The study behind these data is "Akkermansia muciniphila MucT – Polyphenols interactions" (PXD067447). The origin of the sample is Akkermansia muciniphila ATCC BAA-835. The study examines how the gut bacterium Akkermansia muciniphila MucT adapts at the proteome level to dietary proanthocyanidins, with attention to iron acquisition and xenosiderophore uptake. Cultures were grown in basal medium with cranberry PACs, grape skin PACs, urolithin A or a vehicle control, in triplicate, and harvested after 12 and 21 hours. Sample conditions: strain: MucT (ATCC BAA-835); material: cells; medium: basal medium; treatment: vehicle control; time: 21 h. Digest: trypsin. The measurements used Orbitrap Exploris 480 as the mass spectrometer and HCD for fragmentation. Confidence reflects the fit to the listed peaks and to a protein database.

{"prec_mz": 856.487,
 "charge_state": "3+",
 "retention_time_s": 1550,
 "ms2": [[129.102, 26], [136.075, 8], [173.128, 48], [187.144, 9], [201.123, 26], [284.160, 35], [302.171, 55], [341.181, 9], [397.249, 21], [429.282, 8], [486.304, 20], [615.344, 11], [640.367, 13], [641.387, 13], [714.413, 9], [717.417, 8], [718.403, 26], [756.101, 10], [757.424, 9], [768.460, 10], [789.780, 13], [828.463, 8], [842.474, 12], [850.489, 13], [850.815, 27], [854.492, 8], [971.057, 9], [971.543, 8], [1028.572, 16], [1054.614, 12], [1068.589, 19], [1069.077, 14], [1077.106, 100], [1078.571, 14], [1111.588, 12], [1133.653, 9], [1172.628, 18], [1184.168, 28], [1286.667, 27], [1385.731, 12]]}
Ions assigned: 1077.106 -> y21++ | 302.171 -> b3+ | 173.128 -> a2+ | 284.160 -> b3-H2O+ | 1184.168 -> y23++ | 850.815 -> precursor-NH3+++ | 1286.667 -> y13+ | 129.102 -> y1-H2O+ | 201.123 -> b2+ | 718.403 -> b14-NH3++ | 397.249 -> b4-H2O+ | 486.304 -> y5+ | 1068.589 -> y21-NH3++ | 1172.628 -> y12+ | 1028.572 -> y10+ | 640.367 -> PDKVTV internal | 850.489 -> precursor-H2O+++ | 789.780 -> y23+++ | 641.387 -> b12++ | 1385.731 -> y14+ | 1054.614 -> b10+ | 842.474 -> y8+ | 615.344 -> y6+ | 756.101 -> y22+++ | 757.424 -> y15++ | 341.181 -> PDK internal | 714.413 -> y7+ | 971.057 -> y19++ | 1133.653 -> y22++ | 854.492 -> b8+ | 429.282 -> y4+
First choice: SITLPDKVTVKVNGSSVQVEGPKGK
ID confidence: 99%
Modifications: none
Explained intensity: 88%
Cleavages seen: 15 of 24
Protein match: Large ribosomal subunit protein uL6 (rplF, B2UQM5)
Taxon: Akkermansia muciniphila
Measured neutral mass: 2566.439 Da
Residues the ladder does not order: S1-I2, P5-D6, K7-V8, T9-V10, G14-S15, S16-V17, P22-K25